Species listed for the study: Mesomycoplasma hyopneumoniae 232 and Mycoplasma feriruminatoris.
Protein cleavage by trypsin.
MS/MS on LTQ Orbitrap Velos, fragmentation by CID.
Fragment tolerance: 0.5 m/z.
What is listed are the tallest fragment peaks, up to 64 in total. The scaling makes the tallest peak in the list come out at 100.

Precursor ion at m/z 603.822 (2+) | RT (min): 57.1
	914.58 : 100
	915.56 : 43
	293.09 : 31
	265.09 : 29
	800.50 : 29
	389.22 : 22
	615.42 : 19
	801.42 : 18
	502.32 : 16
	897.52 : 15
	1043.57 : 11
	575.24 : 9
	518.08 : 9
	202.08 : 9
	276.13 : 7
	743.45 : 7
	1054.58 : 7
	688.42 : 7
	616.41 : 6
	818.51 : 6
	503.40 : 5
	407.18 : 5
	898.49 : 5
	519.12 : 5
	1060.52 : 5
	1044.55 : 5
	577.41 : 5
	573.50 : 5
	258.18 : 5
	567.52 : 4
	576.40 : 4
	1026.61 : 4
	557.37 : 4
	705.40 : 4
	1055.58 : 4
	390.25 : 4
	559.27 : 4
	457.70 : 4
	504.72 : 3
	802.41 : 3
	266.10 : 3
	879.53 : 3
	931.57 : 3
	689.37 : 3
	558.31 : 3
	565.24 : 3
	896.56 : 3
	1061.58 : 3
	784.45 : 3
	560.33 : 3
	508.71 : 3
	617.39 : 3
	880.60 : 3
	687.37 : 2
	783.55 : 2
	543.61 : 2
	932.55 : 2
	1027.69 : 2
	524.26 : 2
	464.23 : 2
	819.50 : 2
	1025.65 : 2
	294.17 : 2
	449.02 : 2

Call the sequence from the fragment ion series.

The precursor is at m/z 603.822, its charge is 2+, and its neutral mass is 1205.629 Da.

y ions: C-terminus first, starting mass water plus a proton (19.018):
y2 276.13: +257.11 = maybe A + W, or C(+57.02) + P, or E + K/Q, or R + T; order not shown
y3 389.22: +113.09 = L/I
y4 502.32: +113.10 = L/I
y5 615.42: +113.10 = L/I
y6 743.45: +128.03 = K/Q
y7 800.50: +57.05 = G
y8 914.58: +114.08 = N
y9 1043.57: +128.99 = E
Last y ion to whole peptide (MH+): 163.07 = Y

Series: b; read from: N-terminus; start: a proton (1.007):
b2 293.09: +292.08 = maybe E + Y; order not shown
b3 407.18: +114.09 = N
b4 464.23: +57.05 = G
b6 705.40: +241.17 = maybe K/Q + L/I; order not shown
b7 818.51: +113.11 = L/I
b8 931.57: +113.06 = L/I
b9 1060.52: +128.95 = E
What remains between the final b ion and the whole peptide (MH+, less water)? 128.11 = K/Q

With a calculated mass of 1205.629 Da, YENGQLLLEK is the matched peptide. These steps cannot tell L from I or K from Q.

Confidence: 0.99
Matched peaks: 258.18 y2-H2O; 265.09 a2; 276.13 y2; 293.09 b2; 389.22 y3; 407.18 b3; 464.23 b4; 502.32 y4; 503.40 y4 13C; 575.24 b5-NH3; 576.40 b5-NH3 13C; 615.42 y5; 616.41 y5 13C; 687.37 b6-H2O; 705.40 b6; 743.45 y6; 783.55 y7-NH3; 800.50 y7; 818.51 b7; 819.50 b7 13C; 896.56 y8-H2O; 897.52 y8-NH3; 898.49 y8-NH3 13C; 914.58 y8; 915.56 y8 13C; 931.57 b8; 1025.65 y9-H2O; 1026.61 y9-NH3; 1027.69 y9-NH3 13C; 1043.57 y9; 1044.55 y9 13C; 1060.52 b9; 1061.58 b9 13C